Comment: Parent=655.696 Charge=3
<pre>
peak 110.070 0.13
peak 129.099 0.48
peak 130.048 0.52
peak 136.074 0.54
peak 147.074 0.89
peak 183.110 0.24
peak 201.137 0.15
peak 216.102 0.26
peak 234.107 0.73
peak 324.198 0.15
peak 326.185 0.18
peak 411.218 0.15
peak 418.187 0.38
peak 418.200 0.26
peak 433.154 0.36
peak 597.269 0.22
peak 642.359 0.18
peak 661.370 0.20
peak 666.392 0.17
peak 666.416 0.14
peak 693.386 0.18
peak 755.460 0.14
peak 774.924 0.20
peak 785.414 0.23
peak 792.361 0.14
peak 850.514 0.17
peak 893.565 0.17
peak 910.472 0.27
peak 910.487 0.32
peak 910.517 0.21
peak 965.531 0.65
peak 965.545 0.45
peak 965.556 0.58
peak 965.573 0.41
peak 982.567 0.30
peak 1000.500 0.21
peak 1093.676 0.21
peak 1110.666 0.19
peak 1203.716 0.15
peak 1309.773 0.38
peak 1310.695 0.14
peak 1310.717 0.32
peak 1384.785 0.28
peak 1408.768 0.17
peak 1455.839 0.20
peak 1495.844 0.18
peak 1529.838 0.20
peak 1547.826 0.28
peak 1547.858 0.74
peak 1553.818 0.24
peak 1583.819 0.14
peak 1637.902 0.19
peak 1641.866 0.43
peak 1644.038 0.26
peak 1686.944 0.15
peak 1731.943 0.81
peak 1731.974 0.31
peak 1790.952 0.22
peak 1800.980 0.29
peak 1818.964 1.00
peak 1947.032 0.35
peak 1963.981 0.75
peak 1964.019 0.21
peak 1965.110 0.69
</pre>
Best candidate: (-17.03)-QVLSVRIADKKYYPSSQ - almost certain, 99%
Chemical formula: C89H141N23O27
Calculated mass: 1964.0367 Da
Intensity explained: 43%
Bond coverage: 9 of 16
Taxon: Homo sapiens
Ions assigned:
<pre>
peak 110.070 0.13 <n/a>
peak 129.099 0.48 <n/a>
peak 130.048 0.52 <y1-NH3>
peak 136.074 0.54 <Y immonium>
peak 147.074 0.89 <y1>
peak 183.110 0.24 <a2>
peak 201.137 0.15 <n/a>
peak 216.102 0.26 <y2-H2O>
peak 234.107 0.73 <y2>
peak 324.198 0.15 <b3>
peak 326.185 0.18 <n/a>
peak 411.218 0.15 <b4>
peak 418.187 0.38 <y4>
peak 418.200 0.26 <n/a>
peak 433.154 0.36 <n/a>
peak 597.269 0.22 <n/a>
peak 642.359 0.18 <n/a>
peak 661.370 0.20 <n/a>
peak 666.392 0.17 <b6>
peak 666.416 0.14 <n/a>
peak 693.386 0.18 <n/a>
peak 755.460 0.14 <n/a>
peak 774.924 0.20 <n/a>
peak 785.414 0.23 <n/a>
peak 792.361 0.14 <n/a>
peak 850.514 0.17 <b8>
peak 893.565 0.17 <n/a>
peak 910.472 0.27 <n/a>
peak 910.487 0.32 <n/a>
peak 910.517 0.21 <n/a>
peak 965.531 0.65 <n/a>
peak 965.545 0.45 <b9>
peak 965.556 0.58 <n/a>
peak 965.573 0.41 <n/a>
peak 982.567 0.30 <n/a>
peak 1000.500 0.21 <y8>
peak 1093.676 0.21 <n/a>
peak 1110.666 0.19 <n/a>
peak 1203.716 0.15 <b11-H2O>
peak 1309.773 0.38 <n/a>
peak 1310.695 0.14 <n/a>
peak 1310.717 0.32 <n/a>
peak 1384.785 0.28 <b12>
peak 1408.768 0.17 <n/a>
peak 1455.839 0.20 <n/a>
peak 1495.844 0.18 <n/a>
peak 1529.838 0.20 <b13-H2O>
peak 1547.826 0.28 <n/a>
peak 1547.858 0.74 <b13>
peak 1553.818 0.24 <n/a>
peak 1583.819 0.14 <n/a>
peak 1637.902 0.19 <n/a>
peak 1641.866 0.43 <y14>
peak 1644.038 0.26 <n/a>
peak 1686.944 0.15 <n/a>
peak 1731.943 0.81 <b15>
peak 1731.974 0.31 <n/a>
peak 1790.952 0.22 <n/a>
peak 1800.980 0.29 <b16-H2O>
peak 1818.964 1.00 <b16>
peak 1947.032 0.35 <n/a>
peak 1963.981 0.75 <n/a>
peak 1964.019 0.21 <n/a>
peak 1965.110 0.69 <n/a>
</pre>

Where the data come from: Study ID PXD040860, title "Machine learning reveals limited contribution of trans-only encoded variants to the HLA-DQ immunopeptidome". The specimen is from Homo sapiens. Sample conditions: run type: fraction series; strain: IHW09061; material: HLA-homozygous B lymphoblastoid cells; medium: RPMI with 15% fetal bovine serum and sodium pyruvate; extract: HLA-DQ-bound peptides (SPVL3 antibody affinity eluate); fraction: RP-HPLC fraction 21. The peptides under study were measured in the absence of a protease digestion step. The spectra were recorded on TripleTOF 5600.